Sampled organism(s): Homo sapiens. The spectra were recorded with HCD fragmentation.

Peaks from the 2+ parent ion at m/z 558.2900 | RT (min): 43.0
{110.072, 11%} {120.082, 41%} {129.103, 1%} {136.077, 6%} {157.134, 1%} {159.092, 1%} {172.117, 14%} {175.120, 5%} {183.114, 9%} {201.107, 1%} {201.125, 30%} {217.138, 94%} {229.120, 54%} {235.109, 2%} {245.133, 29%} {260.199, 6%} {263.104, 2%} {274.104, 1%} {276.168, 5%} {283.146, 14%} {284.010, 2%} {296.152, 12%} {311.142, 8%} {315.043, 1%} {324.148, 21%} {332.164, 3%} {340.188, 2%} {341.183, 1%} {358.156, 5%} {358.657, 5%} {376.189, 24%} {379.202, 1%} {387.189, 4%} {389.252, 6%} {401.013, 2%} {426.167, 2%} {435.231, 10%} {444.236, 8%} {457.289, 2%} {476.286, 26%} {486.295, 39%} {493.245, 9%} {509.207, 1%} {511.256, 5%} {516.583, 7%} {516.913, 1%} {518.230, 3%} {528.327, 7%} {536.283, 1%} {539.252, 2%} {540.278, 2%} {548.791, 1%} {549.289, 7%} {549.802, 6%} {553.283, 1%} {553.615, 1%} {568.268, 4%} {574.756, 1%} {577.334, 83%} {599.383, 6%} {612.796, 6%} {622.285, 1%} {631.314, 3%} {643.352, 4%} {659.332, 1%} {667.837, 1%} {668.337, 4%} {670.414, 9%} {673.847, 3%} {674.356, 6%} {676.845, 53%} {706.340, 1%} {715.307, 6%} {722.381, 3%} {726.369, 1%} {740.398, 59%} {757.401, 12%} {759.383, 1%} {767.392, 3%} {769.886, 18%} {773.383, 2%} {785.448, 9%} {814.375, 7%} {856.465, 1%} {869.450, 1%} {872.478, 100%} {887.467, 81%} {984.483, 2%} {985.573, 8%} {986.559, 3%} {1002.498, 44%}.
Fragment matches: 175.120 (y1); 276.168 (y2); 389.252 (y3); 476.286 (y4); 577.334 (y5); 740.398 (y6); 887.467 (y7); 444.236 (y7++); 1002.498 (y8); 229.120 (b2); 376.189 (b3); 539.252 (b4); 722.381 (y6-H2O); 869.450 (y7-H2O); 435.231 (y7-H2O++); 984.483 (y8-H2O); 493.245 (y8-NH3++); 622.285 (b5-H2O); 201.125 (a2); 511.256 (a4); 549.289 (precursor-H2O++); 235.109 (internal DF-CO); 263.104 (internal DF); 283.146 (internal FY-CO); 311.142 (internal FY); 426.167 (internal DFY); 120.082 (imm(F)); 136.077 (imm(Y))
Likeliest peptide: IDFYTSITR
Confidence: highly likely, 90%
Modified residues: none; Theoretical neutral mass: 1114.5659 Da; Matched intensity: 48%; Observed mass: 1114.565 Da; Residues whose order the peaks leave open: none